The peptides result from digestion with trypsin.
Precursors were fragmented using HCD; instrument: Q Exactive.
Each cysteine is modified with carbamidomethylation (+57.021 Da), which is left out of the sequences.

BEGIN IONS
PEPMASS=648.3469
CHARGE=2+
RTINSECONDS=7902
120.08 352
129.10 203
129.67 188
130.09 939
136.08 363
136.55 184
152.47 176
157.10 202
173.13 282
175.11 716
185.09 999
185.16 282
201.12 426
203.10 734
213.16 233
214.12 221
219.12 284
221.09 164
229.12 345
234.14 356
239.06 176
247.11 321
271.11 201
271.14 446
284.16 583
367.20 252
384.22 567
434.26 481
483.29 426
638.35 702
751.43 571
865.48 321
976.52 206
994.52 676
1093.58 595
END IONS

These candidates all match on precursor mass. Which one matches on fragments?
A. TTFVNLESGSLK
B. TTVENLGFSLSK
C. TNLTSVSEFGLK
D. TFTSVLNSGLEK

Option B.

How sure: very high
Peak labels:
m/z 185.09: b2-18
m/z 130.09: y1-17
m/z 203.10: b2
m/z 175.11: a2
m/z 638.35: y6
m/z 994.52: y9
m/z 1093.58: y10
m/z 284.16: b3-18
m/z 751.43: y7
m/z 434.26: y4
m/z 201.12: TV internal
m/z 234.14: y2
m/z 120.08: imm F
m/z 229.12: VE internal
m/z 865.48: y8
m/z 173.13: TV-28 internal
m/z 976.52: y9-18
m/z 129.10: y1-18